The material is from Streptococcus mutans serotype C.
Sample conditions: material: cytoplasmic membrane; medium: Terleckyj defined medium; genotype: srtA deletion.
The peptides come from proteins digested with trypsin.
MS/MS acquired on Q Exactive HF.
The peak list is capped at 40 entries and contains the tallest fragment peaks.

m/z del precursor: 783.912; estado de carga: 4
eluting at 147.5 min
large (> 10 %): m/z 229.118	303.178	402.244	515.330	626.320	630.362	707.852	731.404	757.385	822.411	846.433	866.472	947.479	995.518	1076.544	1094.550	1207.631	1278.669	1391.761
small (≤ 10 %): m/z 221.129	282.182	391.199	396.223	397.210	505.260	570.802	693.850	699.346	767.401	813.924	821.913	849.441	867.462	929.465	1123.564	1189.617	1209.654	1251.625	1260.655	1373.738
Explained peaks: b2 at 229.118, LPA internal at 282.182, y2 at 303.178, QYV internal at 391.199, PALN internal at 396.223, b4 at 397.210, y3 at 402.244, y4 at 515.330, y5 at 630.362, y6 at 731.404, b15^2+ at 821.913, b15^2+ M+1 at 822.411, y7 at 846.433, b8-H2O at 849.441, b8 at 867.462, y8-H2O at 929.465, y8 at 947.479, b9 at 995.518, y9-H2O at 1076.544, y9 at 1094.550, y10-H2O at 1189.617, y10 at 1207.631, y11-H2O at 1260.655, y11 at 1278.669, y12-H2O at 1373.738, y12 at 1391.761
Candidates, best first: {"DLPALNKDQVEGAQYVIALFTDTDLVQR": 0.99}
Molecular formula: C139H222N36O46 | Intensity explained: 78% | Taxon: Streptococcus mutans | Cleavage: one end was not made by the enzyme